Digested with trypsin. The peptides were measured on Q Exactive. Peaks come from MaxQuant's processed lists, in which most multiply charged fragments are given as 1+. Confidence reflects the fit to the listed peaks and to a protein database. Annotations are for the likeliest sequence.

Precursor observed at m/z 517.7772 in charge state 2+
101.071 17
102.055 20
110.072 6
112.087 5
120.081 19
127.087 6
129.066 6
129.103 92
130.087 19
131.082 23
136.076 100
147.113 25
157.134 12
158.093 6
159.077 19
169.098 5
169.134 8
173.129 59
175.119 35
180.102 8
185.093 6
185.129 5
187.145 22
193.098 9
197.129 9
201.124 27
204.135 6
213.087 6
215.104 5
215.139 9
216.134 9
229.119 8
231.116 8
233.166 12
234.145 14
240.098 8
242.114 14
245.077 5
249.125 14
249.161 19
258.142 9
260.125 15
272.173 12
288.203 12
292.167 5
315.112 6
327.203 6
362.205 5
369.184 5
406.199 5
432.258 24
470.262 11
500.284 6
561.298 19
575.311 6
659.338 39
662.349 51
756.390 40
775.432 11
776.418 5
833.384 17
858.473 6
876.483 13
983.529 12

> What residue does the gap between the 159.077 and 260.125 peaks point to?
The interval measures 101.048 and matches threonine (T), residue mass 101.048.

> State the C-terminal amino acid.
R, arginine.

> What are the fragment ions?
175.119 (y_1 +R) | 432.258 (y_4 +GVT) | 561.298 (y_5 +E) | 662.349 (y_6 +T) | 775.432 (y_7 +L) | 876.483 (y_8 +T) | 159.077 (b_2 +SA) | 260.125 (b_3 +T) | 158.093 (y_1-NH3) | 858.473 (y_8-H2O) | 242.114 (b_3-H2O) | 131.082 (a_2) | 102.055 (imm. E) | 112.087 (imm. R-NH3)

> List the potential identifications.
1. SATLTEGVTR | 99%